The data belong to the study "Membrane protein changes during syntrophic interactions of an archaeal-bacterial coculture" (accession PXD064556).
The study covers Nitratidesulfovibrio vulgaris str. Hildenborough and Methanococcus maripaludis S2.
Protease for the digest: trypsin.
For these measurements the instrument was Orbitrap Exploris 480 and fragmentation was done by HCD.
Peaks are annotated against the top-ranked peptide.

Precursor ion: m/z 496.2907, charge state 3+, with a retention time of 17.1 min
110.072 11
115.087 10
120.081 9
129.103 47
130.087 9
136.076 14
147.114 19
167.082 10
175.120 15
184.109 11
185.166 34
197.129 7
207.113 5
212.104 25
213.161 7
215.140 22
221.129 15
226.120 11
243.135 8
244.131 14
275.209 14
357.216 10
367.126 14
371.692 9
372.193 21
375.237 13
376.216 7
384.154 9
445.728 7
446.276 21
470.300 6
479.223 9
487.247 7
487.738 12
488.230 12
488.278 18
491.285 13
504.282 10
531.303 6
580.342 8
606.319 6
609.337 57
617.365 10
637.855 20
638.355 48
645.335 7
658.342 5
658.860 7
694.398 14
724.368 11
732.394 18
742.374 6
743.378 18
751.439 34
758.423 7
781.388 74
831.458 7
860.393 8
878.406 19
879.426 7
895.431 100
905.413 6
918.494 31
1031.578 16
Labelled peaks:
147.114,y(1)
275.209,y(2)
504.282,y(4)
617.365,y(5)
732.394,y(6)
831.458,y(7)
918.494,y(8)
1031.578,y(9)
580.342,y(10) 2+
637.855,y(11) 2+
694.398,y(12) 2+
213.161,b(2)
129.103,y(1)-H2O
130.087,y(1)-NH3
244.131,y(4)-NH3 2+
185.166,a(2)
357.216,internal IDK
470.300,internal IDKI
Shortlist:
* VIDKISVDLNDKK (confidence 99%)
Calculated monoisotopic mass: 1485.8403 Da
Explained intensity: 28%
Backbone bonds with an ion: 11 of 12
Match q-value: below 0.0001
Species: Nitratidesulfovibrio vulgaris
Measured neutral mass: 1485.850 Da
Residues whose order the peaks leave open: N10-D11